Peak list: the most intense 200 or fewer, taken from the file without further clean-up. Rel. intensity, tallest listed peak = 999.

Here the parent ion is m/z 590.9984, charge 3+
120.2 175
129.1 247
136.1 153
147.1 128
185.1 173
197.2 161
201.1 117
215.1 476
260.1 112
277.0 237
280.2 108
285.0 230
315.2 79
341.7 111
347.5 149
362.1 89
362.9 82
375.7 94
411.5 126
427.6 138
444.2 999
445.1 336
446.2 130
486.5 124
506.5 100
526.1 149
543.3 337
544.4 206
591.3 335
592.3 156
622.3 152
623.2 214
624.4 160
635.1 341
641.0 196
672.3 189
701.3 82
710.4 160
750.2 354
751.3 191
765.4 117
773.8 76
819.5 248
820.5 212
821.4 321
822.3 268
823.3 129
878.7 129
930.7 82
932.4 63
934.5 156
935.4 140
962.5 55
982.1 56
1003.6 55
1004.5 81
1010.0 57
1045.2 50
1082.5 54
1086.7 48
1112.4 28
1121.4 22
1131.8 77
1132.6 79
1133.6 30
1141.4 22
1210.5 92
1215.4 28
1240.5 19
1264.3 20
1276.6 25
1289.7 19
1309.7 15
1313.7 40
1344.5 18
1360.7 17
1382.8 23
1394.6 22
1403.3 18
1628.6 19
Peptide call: ELLFHQALFEVPSLK
Match probability: 99%
Modified residues: none
Monoisotopic mass: 1769.9716 Da
Share of listed intensity explained: 48%
Cleavages seen: 12 of 14
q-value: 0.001
Stretches of unproven order: L3-F4, P12-S13
Fragment annotation: y4 at 444.2, a2 at 215.1, b6-H2O at 750.2, y11²⁺ at 635.1, y5 at 543.3, y4+i at 445.1, y14²⁺ at 821.4, y7 at 819.5, y1-H2O at 129.1, b6-H2O+i at 751.3, y6 at 672.3, immonium F at 120.2, b8-H2O at 934.5, b5-H2O at 622.3, y1 at 147.1, b7-H2O²⁺ or b7-NH3²⁺ at 411.5, y13²⁺ at 765.4, y2 at 260.1, b10-H2O at 1210.5, y10 at 1131.8, y8 at 932.4, y9 at 1003.6, b9-NH3 at 1082.5

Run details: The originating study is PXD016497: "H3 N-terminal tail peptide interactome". Sample: Xenopus laevis. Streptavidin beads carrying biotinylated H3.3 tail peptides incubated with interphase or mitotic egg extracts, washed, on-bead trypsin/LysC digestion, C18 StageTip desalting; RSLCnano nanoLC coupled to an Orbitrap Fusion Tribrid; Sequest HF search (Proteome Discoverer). Recorded for this sample: material: egg extract; extract: biotinylated H3.3 N-terminal tail peptide pull-down, streptavidin beads. Proteins were digested with trypsin. For these spectra the fragmentation method was HCD. The fragment scans are low resolution (about ±0.5 m/z).